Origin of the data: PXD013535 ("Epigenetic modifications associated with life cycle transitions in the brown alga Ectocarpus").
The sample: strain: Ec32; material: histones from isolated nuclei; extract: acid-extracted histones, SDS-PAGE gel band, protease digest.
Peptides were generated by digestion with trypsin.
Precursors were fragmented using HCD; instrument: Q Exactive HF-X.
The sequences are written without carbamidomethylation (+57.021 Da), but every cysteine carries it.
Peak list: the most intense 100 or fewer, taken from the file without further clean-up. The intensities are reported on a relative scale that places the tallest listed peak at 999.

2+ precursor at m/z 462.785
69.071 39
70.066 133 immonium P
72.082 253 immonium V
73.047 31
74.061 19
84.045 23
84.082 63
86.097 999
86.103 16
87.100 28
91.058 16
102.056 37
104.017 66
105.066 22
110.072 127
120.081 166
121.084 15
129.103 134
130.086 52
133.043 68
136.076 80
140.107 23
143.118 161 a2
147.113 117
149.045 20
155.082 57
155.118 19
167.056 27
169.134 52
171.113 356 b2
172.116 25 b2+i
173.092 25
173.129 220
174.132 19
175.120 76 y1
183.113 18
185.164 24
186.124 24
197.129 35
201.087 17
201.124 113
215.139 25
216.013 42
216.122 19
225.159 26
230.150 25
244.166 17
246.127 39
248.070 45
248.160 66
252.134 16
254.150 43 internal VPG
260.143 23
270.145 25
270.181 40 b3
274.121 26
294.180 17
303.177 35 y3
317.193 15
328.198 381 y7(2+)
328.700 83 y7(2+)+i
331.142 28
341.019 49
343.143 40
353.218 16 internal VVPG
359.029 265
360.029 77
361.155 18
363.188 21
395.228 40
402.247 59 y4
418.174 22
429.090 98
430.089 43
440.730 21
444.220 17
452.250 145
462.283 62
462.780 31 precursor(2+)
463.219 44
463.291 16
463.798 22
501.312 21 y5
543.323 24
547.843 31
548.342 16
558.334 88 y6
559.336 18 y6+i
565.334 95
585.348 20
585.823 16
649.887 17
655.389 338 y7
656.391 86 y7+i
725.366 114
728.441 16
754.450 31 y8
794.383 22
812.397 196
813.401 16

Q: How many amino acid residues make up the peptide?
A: 10 residues in total.

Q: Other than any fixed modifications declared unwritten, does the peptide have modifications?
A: No modification to report.

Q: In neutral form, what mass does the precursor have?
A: The expression (m/z − 1.00728) × 2 evaluates to 923.555 Da.

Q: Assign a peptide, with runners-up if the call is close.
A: AVVPGVVGAR - confident
Likely interfering peptide: ISCIGFTK/2 at m/z 463.24, with 147.11 -> y1, 201.12 -> b2, 248.16 -> y2, 361.16 -> b3, 395.23 -> y3, 452.25 -> y4, 565.33 -> y5, 725.37 -> y6, 812.40 -> y7